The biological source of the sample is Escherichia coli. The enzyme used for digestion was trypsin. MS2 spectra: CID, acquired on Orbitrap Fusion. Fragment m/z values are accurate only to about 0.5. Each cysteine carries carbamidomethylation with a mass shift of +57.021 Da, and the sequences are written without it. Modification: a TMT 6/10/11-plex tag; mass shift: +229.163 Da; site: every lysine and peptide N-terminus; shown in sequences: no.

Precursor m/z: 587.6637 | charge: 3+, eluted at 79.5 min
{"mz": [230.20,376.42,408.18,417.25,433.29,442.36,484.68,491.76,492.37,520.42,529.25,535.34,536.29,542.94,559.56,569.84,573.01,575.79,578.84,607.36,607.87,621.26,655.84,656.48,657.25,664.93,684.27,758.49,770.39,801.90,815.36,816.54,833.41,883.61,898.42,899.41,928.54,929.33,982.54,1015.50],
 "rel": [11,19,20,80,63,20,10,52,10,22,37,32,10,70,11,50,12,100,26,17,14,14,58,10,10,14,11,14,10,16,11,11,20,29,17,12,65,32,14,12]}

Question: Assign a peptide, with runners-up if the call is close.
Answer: FAFYGLPESSGK
Confidence: 99%
Close rivals: n/a

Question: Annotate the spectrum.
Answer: 376.42 is y1, 417.25 is y6^2, 433.29 is y2, 520.42 is y3, 607.36 is y4, 621.26 is b9^2, 655.84 is b10-H2O^2, 664.93 is b10^2, 758.49 is b4, 815.36 is b5, 833.41 is y6, 928.54 is b6

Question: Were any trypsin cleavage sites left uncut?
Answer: Zero missed sites.

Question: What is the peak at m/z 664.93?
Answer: The signal at m/z 664.93 corresponds to b10^2, namely the first 10 residues (FAFYGLPESS), charge 2+.